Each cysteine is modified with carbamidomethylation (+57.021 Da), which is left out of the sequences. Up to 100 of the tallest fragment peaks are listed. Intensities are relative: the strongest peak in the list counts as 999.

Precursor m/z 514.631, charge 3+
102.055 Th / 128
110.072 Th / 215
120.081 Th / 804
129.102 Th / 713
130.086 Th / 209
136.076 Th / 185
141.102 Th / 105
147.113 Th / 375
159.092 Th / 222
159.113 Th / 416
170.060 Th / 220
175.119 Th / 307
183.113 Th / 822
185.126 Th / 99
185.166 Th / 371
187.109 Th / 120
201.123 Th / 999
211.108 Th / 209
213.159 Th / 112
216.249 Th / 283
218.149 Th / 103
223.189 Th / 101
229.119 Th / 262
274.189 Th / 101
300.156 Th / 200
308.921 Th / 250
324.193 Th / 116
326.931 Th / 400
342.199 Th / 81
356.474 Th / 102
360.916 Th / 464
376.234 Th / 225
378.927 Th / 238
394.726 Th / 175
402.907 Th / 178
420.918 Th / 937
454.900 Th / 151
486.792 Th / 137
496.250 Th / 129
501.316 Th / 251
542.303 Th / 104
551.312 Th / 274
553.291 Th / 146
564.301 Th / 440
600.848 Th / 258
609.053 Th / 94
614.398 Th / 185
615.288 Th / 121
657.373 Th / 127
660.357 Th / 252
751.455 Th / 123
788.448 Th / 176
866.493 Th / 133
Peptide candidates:
- EVIVEAIKAEEIAK [near certain]
Mods: none
Matched intensity: 34%
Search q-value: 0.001
Organism: Anncaliia algerae
Neutral mass: 1540.871 Da
Order not fixed by the main ion series: E1-V2, A6-I7, A9-I12
What each peak is: 102.055 a1, 129.102 y1-H2O, 130.086 y1-NH3, 147.113 y1, 201.123 a2, 211.108 b2-H2O, 218.149 y2, 229.119 b2, 300.156 int(VEA), 324.193 b3-H2O, 342.199 b3, 394.726 y7^2, 486.792 y9^2, 542.303 y10-H2O^2, 551.312 y10^2, 600.848 y11^2, 660.357 y6, 788.448 y7

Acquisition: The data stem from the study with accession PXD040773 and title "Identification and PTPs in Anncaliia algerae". Organism of origin: Anncaliia algerae. The digest was prepared with trypsin. Acquisition details: instrument Q Exactive HF, fragmentation HCD.